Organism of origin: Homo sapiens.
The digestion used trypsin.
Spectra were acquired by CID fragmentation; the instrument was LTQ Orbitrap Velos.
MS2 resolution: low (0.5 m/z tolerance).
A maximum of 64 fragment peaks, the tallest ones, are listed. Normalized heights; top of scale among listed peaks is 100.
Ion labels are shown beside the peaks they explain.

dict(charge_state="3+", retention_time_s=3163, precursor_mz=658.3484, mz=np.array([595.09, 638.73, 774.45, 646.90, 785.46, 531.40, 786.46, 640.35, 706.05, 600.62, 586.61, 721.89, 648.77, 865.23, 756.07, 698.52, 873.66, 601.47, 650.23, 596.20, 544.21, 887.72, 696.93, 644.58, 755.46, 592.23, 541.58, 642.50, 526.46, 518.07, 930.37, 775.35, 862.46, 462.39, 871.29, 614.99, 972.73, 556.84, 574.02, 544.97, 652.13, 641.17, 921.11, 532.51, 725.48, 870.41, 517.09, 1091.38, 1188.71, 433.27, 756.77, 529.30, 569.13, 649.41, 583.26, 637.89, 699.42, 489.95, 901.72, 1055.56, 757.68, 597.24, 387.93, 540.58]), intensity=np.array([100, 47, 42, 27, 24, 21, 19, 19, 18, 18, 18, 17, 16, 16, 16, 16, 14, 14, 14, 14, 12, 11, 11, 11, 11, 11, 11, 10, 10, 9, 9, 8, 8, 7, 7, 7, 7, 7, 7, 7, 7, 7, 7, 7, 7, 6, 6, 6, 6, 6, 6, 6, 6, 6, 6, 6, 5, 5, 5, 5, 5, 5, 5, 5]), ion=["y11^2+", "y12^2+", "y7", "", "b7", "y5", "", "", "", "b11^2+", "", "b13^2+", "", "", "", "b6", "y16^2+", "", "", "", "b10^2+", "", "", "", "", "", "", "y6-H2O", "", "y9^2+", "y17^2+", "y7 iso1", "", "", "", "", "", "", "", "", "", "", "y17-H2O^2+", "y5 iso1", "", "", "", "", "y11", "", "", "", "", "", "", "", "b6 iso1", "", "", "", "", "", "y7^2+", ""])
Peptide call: NIKDVQSPGFLNEPLSSK [0.99]
Chemical formula: C87H141N23O29
Monoisotopic mass: 1972.0266 Da
Error: -1.6 ppm
Share of listed intensity explained: 46%
Backbone bonds with an ion: 8 of 17
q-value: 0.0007
Precursor neutral mass: 1972.023 Da